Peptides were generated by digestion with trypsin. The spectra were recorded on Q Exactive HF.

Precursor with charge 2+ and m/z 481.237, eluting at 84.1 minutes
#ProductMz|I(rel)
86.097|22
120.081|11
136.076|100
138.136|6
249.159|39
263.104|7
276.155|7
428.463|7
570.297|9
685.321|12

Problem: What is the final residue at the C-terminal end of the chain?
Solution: Lysine (K).

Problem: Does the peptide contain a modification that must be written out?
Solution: None to report.

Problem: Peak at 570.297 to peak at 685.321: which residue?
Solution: With a residue mass of 115.027, aspartate (D) matches the gap of 115.024.

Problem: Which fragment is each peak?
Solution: 86.097 is immonium L/I, 120.081 is immonium F, 136.076 is immonium Y, 249.159 is a2, 263.104 is int DF, 276.155 is y2, 570.297 is y4, 685.321 is y5

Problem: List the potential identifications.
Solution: YLDFFEK
Match probability: 0.99

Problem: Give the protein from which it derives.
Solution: Alanine--tRNA ligase (alaS, A0AAD3X4U3, Microbacterium maritypicum), residues 10 to 16.